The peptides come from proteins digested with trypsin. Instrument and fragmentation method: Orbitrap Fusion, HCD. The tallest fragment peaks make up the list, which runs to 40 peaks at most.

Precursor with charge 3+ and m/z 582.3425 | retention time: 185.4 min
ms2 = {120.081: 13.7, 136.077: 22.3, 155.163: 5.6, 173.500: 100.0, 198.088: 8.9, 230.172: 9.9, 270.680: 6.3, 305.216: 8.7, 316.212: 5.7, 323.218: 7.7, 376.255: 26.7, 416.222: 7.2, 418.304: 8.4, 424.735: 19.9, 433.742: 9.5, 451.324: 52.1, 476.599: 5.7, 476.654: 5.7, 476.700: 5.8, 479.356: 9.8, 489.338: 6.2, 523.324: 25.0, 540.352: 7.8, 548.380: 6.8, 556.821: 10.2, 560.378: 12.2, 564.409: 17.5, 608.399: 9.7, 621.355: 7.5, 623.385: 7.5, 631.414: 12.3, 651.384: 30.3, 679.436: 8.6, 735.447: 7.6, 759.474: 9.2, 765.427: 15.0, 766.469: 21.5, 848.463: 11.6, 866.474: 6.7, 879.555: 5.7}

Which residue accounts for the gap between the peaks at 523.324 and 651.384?
A residue mass of 128.059, that of glutamine (Q), matches the observed gap of 128.060.

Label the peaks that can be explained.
[(451.32, "y1"), (564.41, "y2"), (679.44, "y3"), (766.47, "y4"), (879.56, "y5"), (376.26, "b1"), (523.32, "b2"), (651.38, "b3"), (765.43, "b4"), (866.47, "b5"), (848.46, "b5-H2O"), (623.39, "a3"), (120.08, "imm F"), (305.22, "tag ion")]

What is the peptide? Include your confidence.
  [TMTpro]-AFQNTLSDLK[TMTpro] - 99%

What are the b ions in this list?
b1, b2, b3, b4 and b5.